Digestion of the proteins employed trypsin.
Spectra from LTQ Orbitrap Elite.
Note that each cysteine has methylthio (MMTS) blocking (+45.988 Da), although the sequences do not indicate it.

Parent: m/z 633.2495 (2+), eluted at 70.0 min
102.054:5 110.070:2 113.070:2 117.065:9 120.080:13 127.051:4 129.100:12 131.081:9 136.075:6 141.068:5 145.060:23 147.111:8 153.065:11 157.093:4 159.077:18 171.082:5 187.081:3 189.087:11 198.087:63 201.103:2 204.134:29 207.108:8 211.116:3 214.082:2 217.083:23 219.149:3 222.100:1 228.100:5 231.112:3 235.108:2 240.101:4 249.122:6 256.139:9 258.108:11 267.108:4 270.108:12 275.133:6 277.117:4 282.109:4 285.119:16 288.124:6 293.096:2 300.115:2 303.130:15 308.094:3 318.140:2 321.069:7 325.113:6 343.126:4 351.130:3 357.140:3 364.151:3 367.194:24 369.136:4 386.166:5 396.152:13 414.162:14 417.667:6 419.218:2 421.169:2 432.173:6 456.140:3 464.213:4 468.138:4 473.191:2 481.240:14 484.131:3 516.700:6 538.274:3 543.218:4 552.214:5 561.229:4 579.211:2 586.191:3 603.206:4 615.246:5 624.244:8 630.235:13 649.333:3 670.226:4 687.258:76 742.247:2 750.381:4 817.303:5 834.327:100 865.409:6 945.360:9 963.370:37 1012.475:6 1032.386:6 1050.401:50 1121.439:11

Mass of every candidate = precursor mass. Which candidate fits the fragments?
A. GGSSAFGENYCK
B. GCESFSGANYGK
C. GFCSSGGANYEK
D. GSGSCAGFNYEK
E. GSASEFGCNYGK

Option E, GSASEFGCNYGK. Looking at matched b and y ions, we get 1 for A, 4 for B, 1 for C, 4 for D and 14 for E.

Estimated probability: 99%
Peaks accounted for:
  102.054 Imm-E
  117.065 a(2)+
  120.080 Imm-F
  127.051 b(2)-H2O+
  131.081 internal-SA-CO
  136.075 Imm-Y
  145.060 b(2)+
  147.111 y(1)+
  159.077 internal-SA
  189.087 internal-SE-CO
  198.087 b(3)-H2O+
  204.134 y(2)+
  217.083 internal-SE
  249.122 internal-EF-CO
  275.133 a(4)+
  277.117 internal-EF
  285.119 b(4)-H2O+
  303.130 b(4)+
  321.069 internal-GCN
  364.151 internal-SEF
  367.194 y(3)+
  414.162 b(5)-H2O+
  417.667 y(7)++
  421.169 internal-SEFG
  432.173 b(5)+
  464.213 y(4)-NH3+
  468.138 internal-FGCN
  481.240 y(4)+
  484.131 internal-GCNY
  516.700 y(9)-H2O++
  552.214 y(10)-H2O++
  624.244 precursor-H2O++
  630.235 y(5)+
  670.226 y(6)-NH3+
  687.258 y(6)+
  817.303 y(7)-NH3+
  834.327 y(7)+
  945.360 y(8)-H2O+
  963.370 y(8)+
  1032.386 y(9)-H2O+
  1050.401 y(9)+
  1121.439 y(10)+